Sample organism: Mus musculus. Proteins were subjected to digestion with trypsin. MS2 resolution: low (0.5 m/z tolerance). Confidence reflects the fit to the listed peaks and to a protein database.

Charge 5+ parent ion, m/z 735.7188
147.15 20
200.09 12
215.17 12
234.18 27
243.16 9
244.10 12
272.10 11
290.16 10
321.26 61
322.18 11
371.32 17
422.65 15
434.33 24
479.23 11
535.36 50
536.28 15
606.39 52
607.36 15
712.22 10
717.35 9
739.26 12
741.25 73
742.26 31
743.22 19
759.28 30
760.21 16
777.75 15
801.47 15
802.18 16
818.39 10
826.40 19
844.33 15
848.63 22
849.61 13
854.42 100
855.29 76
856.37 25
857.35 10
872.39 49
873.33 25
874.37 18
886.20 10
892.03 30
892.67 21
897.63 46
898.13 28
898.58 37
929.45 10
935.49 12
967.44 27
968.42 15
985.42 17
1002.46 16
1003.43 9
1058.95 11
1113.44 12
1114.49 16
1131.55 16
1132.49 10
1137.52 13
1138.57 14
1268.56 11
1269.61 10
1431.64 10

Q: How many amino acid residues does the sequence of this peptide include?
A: 31 residues long.

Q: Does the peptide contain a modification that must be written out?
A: Yes, this peptide carries carbamidomethylation on C2, carbamidomethylation on C3, carbamidomethylation on C10 and carbamidomethylation on C22.

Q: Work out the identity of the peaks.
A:
  147.15 y(1)
  234.18 y(2)
  272.10 b(2)-H2O
  290.16 b(2)
  321.26 y(3)
  434.33 y(4)
  535.36 y(5)
  536.28 y(5) 13C
  606.39 y(6)
  607.36 y(6) 13C
  739.26 y(19)+++
  741.25 b(6)-H2O
  742.26 b(6)-H2O 13C
  759.28 b(6)
  760.21 b(6) 13C
  777.75 y(20)+++
  844.33 a(7)
  854.42 y(22)+++ or b(7)-H2O
  872.39 b(7)
  873.33 b(7) 13C
  897.63 y(23)+++
  935.49 y(24)+++
  967.44 b(8)-H2O
  968.42 b(8)-H2O 13C
  985.42 b(8)
  1114.49 b(9)
  1137.52 y(10)
  1268.56 y(11)
  1431.64 y(12)

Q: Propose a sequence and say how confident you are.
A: {"EC[+57.0215]C[+57.0215]HGDLLEC[+57.0215]ADDRAELAKYMC[+57.0215]ENQATISSK": 0.99}

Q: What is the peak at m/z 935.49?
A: Ion y(24)+++ is the peak at m/z 935.49: the last 24 residues (LECADDRAELAKYMCENQATISSK), charge 3+.

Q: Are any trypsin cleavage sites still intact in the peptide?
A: Yes; the enzyme missed 2, after R14 and K19.